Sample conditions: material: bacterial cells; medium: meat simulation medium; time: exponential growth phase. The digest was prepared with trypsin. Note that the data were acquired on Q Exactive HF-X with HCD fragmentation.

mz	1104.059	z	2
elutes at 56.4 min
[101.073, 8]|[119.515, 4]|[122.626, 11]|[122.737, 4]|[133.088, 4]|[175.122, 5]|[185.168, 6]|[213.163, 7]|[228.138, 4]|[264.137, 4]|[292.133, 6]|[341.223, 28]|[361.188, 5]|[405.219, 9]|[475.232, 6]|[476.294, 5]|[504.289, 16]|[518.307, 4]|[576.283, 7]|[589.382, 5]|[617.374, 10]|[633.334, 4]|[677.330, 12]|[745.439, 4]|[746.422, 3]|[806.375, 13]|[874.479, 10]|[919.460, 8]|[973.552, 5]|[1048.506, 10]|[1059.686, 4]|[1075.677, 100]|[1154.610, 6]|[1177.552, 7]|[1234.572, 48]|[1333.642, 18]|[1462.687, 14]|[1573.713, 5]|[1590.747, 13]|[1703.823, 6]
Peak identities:
- 175.12: y1 +R
- 361.19: y3 +GE
- 475.23: y4 +N
- 576.28: y5 +T
- 677.33: y6 +T
- 806.38: y7 +E
- 919.46: y8 +I
- 1048.51: y9 +E
- 1177.55: y10 +E
- 1234.57: y11 +G
- 1333.64: y12 +V
- 1462.69: y13 +E
- 1590.75: y14 +Q
- 1703.82: y15 +L
- 213.16: b2 +LV
- 341.22: b3 +Q
- 504.29: b4 +Y
- 617.37: b5 +L
- 745.44: b6 +Q
- 874.48: b7 +E
- 973.55: b8 +V
- 1573.71: y14-NH3
- 185.17: a2
- 476.29: a4
- 589.38: a5
- 228.14: int VQ
- 264.14: int QY-CO
- 292.13: int QY
- 405.22: int QYL
- 101.07: immonium Q
Rank 1: LVQYLQEVGEEIETTNGER
Estimated probability: 99%
Other contenders: none close
PTMs: none | Monoisotopic mass: 2206.0754 Da | Intensity explained: 68% | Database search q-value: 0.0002 | Neutral mass: 2206.103 Da